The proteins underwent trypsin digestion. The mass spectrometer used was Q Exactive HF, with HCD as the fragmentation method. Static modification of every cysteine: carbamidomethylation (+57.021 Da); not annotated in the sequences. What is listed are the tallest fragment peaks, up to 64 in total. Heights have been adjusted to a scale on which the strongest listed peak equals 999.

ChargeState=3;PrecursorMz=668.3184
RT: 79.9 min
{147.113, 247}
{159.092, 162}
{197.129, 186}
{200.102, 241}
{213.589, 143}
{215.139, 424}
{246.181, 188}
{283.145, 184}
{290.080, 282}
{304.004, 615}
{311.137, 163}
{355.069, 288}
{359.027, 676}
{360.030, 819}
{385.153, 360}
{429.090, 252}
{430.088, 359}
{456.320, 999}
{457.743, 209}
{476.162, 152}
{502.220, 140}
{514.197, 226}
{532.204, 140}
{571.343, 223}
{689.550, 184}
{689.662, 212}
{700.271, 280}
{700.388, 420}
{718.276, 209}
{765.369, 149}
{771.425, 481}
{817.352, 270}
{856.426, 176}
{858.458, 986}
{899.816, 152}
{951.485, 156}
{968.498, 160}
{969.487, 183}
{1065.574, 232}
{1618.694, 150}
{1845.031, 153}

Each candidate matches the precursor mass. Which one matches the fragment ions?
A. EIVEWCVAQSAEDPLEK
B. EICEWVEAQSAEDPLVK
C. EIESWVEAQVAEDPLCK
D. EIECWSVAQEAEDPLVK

B
Count of matched b and y ions: 2 for A, 10 for B, 1 for C and 8 for D.

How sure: 0.99
Annotated peaks: 147.113 is y(1); 246.181 is y(2); 456.320 is y(4); 571.343 is y(5); 700.388 is y(6); 771.425 is y(7); 858.458 is y(8); 532.204 is b(4); 718.276 is b(5); 817.352 is b(6); 968.498 is y(9)-H2O; 969.487 is y(9)-NH3; 385.153 is b(3)-H2O; 514.197 is b(4)-H2O; 700.271 is b(5)-H2O; 215.139 is a(2); 200.102 is internal-AQ; 290.080 is internal-CE; 476.162 is internal-CEW; 159.092 is immonium W